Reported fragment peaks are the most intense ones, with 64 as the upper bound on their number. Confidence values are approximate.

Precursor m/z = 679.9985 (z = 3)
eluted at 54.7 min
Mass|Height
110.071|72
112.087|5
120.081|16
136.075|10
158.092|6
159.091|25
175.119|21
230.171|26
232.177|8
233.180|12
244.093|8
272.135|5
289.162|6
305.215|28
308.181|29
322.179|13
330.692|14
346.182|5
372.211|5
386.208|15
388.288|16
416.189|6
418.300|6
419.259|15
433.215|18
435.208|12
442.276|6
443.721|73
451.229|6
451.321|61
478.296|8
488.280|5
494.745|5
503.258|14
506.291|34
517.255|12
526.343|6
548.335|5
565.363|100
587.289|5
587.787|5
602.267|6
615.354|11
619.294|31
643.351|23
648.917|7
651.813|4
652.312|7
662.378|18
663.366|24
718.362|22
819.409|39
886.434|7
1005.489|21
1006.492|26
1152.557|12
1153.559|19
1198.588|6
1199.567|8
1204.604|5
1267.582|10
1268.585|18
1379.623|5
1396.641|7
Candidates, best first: {"[TMTpro]-NSHQDFWTVWSGNR": 0.99}
Mods: a TMTpro tag on the N-terminus
Matched intensity: 58%
Cleavages seen: 13 of 13
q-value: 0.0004
Source protein: Melanoma antigen preferentially expressed in tumors (PRAME, P78395)
Position in protein: 127-140
Species: Homo sapiens
Measured neutral mass: 2036.974 Da
Order taken from the database: none
Identified fragments:
* 443.721 = b5++
* 110.071 = immonium H
* 819.409 = y7
* 506.291 = b2
* 619.294 = y5
* 305.215 = whole tag
* 1006.492 = y8 M+1
* 159.091 = immonium W
* 643.351 = b3
* 718.362 = y6
* 1005.489 = y8
* 175.119 = y1
* 433.215 = y4
* 120.081 = immonium F
* 386.208 = b4++
* 419.259 = b1
* 322.179 = b3++
* 517.255 = b6++
* 435.208 = b5-NH3++
* 1152.557 = y9
* 615.354 = a3
* 1267.582 = y10
* 478.296 = a2
* 244.093 = int(QD)
* 886.434 = b5
* 652.312 = b8-NH3++
* 416.189 = y4-NH3
* 602.267 = y5-NH3
* 289.162 = y2
* 158.092 = y1-NH3
* 488.280 = b2-H2O
* 346.182 = y3
* 272.135 = y2-NH3
* 112.087 = immonium R-NH3
* 651.813 = b8-H2O++

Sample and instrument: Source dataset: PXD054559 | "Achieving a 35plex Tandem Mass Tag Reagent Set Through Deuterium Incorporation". Species sampled: Homo sapiens. Sample conditions: material: cells. Digestion: trypsin. Fragmentation by HCD.